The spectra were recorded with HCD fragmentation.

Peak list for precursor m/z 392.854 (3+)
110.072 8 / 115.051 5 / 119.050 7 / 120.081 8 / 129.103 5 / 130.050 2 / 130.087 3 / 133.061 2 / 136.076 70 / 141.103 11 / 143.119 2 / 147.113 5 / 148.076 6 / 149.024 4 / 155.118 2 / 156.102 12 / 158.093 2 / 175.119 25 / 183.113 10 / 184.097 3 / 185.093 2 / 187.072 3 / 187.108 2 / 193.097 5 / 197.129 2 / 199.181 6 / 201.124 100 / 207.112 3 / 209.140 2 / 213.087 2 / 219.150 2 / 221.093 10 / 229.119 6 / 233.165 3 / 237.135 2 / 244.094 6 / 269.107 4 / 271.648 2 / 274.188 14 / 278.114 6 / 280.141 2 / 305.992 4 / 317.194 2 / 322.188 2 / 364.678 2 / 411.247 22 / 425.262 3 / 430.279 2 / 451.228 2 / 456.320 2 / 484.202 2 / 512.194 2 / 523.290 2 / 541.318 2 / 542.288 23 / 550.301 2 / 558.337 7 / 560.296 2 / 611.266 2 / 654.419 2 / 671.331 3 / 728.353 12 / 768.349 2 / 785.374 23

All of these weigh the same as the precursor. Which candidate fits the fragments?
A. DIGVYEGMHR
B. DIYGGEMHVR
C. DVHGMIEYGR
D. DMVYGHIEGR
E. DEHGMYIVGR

Chosen: B (DIYGGEMHVR).

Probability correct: 99%
Ion assignments: 110.072 = Imm-H | 115.051 = int GG | 136.076 = Imm-Y | 158.093 = y1-NH3 | 175.119 = y1 | 187.072 = int GE | 193.097 = int YG-CO | 201.124 = a2 | 209.140 = int HV-CO | 221.093 = int YG | 229.119 = b2 | 237.135 = int HV | 244.094 = int GGE | 269.107 = int MH | 271.648 = y4^2 | 274.188 = y2 | 278.114 = int YGG | 364.678 = y6^2 | 411.247 = y3 | 542.288 = y4 | 671.331 = y5 | 728.353 = y6 | 768.349 = y7-NH3 | 785.374 = y7